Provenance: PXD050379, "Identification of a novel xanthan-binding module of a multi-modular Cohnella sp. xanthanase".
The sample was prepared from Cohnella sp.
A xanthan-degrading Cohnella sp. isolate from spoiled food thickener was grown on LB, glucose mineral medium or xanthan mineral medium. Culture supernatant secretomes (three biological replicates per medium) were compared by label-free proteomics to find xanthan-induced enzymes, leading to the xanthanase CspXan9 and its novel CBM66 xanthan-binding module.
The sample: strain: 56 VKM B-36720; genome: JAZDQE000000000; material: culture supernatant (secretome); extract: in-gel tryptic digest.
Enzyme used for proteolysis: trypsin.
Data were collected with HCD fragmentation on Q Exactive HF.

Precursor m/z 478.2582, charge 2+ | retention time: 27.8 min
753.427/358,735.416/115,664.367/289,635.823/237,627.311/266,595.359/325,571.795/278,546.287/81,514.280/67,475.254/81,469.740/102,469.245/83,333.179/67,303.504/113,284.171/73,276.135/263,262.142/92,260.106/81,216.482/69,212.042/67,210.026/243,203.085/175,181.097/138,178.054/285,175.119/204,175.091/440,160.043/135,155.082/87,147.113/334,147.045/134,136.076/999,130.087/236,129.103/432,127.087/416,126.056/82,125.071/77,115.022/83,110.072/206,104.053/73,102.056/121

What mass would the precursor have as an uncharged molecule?
Mass (neutral) 954.502 Da, computed as (m/z − 1.00728) × 2.

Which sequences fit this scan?
AMGTPLTHK
How sure: 0.99

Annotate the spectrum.
- immonium M, 104.053
- immonium H, 110.072
- y1-H2O, 129.103
- y1-NH3, 130.087
- y1, 147.113
- a2, 175.091
- b2, 203.085
- b3, 260.106
- y2, 284.171
- parent-NH3(2+), 469.740
- y5, 595.359
- y7-H2O, 735.416
- y7, 753.427

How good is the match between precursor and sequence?
Error +6.4 ppm vs. calculated m/z 478.2551.

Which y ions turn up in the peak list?
y1, y2, y5 and y7.

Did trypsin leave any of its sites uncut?
None present.